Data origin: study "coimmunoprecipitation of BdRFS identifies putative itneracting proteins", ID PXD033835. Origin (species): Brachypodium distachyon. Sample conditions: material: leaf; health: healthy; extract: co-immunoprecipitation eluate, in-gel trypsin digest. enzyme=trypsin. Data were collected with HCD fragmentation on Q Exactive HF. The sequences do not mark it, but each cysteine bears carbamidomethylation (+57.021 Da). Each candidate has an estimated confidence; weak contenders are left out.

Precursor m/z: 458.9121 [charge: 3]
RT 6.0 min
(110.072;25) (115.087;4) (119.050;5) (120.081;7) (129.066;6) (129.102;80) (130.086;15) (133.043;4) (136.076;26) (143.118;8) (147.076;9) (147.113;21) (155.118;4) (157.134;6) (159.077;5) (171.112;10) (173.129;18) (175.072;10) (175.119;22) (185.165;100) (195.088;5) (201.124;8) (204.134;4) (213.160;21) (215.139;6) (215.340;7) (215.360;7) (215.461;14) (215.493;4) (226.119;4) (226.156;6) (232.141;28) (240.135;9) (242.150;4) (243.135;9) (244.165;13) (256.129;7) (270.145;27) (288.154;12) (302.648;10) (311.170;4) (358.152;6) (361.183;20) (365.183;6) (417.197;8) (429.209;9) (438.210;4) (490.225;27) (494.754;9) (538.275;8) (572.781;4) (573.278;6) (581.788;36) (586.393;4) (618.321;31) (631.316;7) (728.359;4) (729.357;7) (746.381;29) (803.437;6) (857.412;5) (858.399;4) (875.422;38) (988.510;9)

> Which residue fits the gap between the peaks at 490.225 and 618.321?
Between the peaks lies a gap of 128.096, matching lysine (K), for which the residue mass is 128.095.

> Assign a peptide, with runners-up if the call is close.
* IVSSIEQKEEGR: firm, 99%

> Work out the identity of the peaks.
147.076 → int SS-CO
173.129 → int SI-CO
175.072 → int SS
175.119 → y(1)
185.165 → a(2)
201.124 → int SI
213.160 → b(2)
215.139 → int IE-CO
232.141 → y(2)
243.135 → int IE
270.145 → int SSI-H2O
288.154 → int SSI
361.183 → y(3)
365.183 → y(6)-NH3 2+
417.197 → int SSIE
429.209 → y(7)-H2O 2+
438.210 → y(7) 2+
490.225 → y(4)
494.754 → y(8) 2+
538.275 → y(9) 2+
572.781 → y(10)-H2O 2+
573.278 → y(10)-NH3 2+
581.788 → y(10) 2+
618.321 → y(5)
631.316 → y(11) 2+
729.357 → y(6)-NH3
746.381 → y(6)
857.412 → y(7)-H2O
858.399 → y(7)-NH3
875.422 → y(7)
988.510 → y(8)

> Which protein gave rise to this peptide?
GF14c1 protein (LOC100821125, I1I805), residues 70 to 81 (other genes whose proteins hold it: 2).

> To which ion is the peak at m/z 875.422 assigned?
The ion y(7) accounts for m/z 875.422: the last 7 residues (EQKEEGR), charge 1+.

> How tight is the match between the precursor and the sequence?
Theory gives m/z 458.9123; the error is then -0.4 ppm.